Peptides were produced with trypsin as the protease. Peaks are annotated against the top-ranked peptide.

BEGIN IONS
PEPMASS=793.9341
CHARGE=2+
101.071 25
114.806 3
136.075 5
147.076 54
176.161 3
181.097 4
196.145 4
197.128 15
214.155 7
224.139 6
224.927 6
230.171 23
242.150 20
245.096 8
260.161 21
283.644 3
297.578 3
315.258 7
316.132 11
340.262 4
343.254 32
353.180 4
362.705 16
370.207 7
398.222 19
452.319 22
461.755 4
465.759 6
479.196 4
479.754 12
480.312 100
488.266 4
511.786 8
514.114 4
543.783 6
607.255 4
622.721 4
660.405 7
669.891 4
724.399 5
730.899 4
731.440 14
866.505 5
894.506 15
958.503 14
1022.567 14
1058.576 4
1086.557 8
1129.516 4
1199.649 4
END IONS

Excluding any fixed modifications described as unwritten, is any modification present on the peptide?
Yes. Modification list: a TMT 6/10/11-plex tag on the N-terminus and oxidation on M4.

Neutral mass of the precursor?
Mass (neutral) 1585.854 Da, computed as (m/z − 1.00728) × 2.

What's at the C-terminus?
Residue: glutamine (Q).

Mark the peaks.
101.071: imm Q | 136.075: imm Y | 147.076: y(1)+ | 230.171: whole tag | 242.150: y(2)-H2O+ | 245.096: int PM[Oxidation] | 260.161: y(2)+ | 315.258: a(1)+ | 316.132: int PM[Oxidation]A | 343.254: b(1)+ | 370.207: y(3)-H2O+ | 398.222: b(5)++ | 452.319: a(2)+ | 479.196: int PM[Oxidation]AY | 479.754: b(6)++ | 480.312: b(2)+ | 543.783: b(7)++ | 607.255: int PM[Oxidation]AYQ | 660.405: b(4)-CH4SO+ | 724.399: b(4)+ | 731.440: b(5)-CH4SO+ | 894.506: b(6)-CH4SO+ | 958.503: b(6)+ | 1022.567: b(7)-CH4SO+ | 1086.557: b(7)+ | 1199.649: b(8)+

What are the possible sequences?
1) [TMT6plex]-IHPM[Oxidation]AYQLQLQ, very high, 98%